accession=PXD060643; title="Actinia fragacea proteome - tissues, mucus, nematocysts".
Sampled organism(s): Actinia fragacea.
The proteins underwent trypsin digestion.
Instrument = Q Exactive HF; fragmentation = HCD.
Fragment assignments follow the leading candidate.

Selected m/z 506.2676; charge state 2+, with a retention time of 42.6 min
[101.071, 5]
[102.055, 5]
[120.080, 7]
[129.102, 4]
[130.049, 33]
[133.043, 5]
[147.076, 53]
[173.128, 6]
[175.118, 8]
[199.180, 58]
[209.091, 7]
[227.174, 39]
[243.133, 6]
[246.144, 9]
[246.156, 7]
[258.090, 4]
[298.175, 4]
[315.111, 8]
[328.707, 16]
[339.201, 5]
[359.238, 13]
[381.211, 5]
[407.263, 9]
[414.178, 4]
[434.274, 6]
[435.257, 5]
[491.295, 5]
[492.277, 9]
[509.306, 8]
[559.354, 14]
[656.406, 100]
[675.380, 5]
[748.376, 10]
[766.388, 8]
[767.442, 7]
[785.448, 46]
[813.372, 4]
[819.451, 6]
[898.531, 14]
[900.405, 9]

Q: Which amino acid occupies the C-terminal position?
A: Glutamine (Q)

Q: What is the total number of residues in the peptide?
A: The peptide has 9 residues.

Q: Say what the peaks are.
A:
147.08  y1
246.14  y2
339.20  b3
509.31  b5
766.39  b7
130.05  y1-NH3
209.09  b2-NH3
434.27  b4-H2O
435.26  b4-NH3
491.30  b5-H2O
492.28  b5-NH3
748.38  b7-H2O
101.07  a1
315.11  int. GPC[+57.0215]
414.18  int. GPC[+57.0215]V
133.04  imm(C(cam))

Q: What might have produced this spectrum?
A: QPIIGPC[+57.0215]VQ
Match confidence: 0.99

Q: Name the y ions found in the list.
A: y1 and y2.

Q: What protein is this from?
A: PDZ and LIM domain protein 5-like isoform X2 (LOC116308055, A0A6P8J3P7, Actinia tenebrosa), residues 477 to 485.